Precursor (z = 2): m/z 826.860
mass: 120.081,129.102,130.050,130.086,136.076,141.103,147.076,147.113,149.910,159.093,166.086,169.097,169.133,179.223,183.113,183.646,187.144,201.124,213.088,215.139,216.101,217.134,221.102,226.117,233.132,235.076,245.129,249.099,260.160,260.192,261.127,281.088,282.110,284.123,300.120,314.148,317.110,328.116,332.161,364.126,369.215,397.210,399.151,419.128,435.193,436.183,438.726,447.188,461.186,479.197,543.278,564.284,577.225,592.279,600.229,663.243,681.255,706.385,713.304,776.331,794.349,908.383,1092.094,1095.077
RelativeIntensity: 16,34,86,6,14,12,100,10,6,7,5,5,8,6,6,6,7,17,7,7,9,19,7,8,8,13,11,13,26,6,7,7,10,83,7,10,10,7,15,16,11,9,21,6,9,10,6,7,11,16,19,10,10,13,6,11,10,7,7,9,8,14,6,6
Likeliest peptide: DSPFSM(+15.99)ISNDPADIQ
Confidence in the match: firm, 99%
Formula: C69H105N17O28S
Theoretical neutral mass: 1651.7036 Da
Explained intensity: 55%
Cleavages seen: 7 of 14
Peptide ends: one end was not made by the enzyme
Residues the ladder does not order: D1-P3, S5-M6, S8-D10, P11-D13
Assignments:
120.081 imm. F
130.050 y1-NH3
147.076 y1
260.160 y2
282.110 b3-H2O
284.123 int. DPA
300.120 b3
314.148 int. SPF-H2O
317.110 int. SND
332.161 int. SPF
397.210 int. PADI
399.151 int. DPAD
435.193 int. SM(+15.99)IS
447.188 b4
479.197 int. PFSM(+15.99)
543.278 y5
592.279 int. PFSM(+15.99)I
663.243 b6-H2O
681.255 b6
776.331 b7-H2O
794.349 b7

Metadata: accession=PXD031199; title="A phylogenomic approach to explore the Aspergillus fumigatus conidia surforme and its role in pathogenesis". Conditions of this sample: material: conidial surface peptides (trypsin shaving); medium: potato dextrose agar. Proteins were subjected to digestion with trypsin. Instrument | Q Exactive HF.